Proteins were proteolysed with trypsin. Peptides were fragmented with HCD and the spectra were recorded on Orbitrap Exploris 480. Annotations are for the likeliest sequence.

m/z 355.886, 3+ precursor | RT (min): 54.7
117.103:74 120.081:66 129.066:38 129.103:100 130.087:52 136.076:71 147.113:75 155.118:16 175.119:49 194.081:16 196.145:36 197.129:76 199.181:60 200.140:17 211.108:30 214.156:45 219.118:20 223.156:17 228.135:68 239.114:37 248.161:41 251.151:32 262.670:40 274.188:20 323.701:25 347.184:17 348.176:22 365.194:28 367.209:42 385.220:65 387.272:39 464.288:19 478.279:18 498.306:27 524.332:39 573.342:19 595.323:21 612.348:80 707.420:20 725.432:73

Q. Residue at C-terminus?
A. K, lysine.

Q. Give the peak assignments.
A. y1+ +K at 147.113, y2+ +T at 248.161, y3+ +H at 385.220, y4+ +I at 498.306, y5+ +N at 612.348, y6+ +L at 725.432, b2+ +VQ at 228.135, y1-H2O+ at 129.103, y1-NH3+ at 130.087, y3-H2O+ at 367.209, y5-NH3+ at 595.323, y6-H2O+ at 707.420, b2-NH3+ at 211.108, a2+ at 200.140, int(NIH) at 365.194, int(LNIH) at 478.279

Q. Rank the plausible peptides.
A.
* VQILNIHTK (0.99)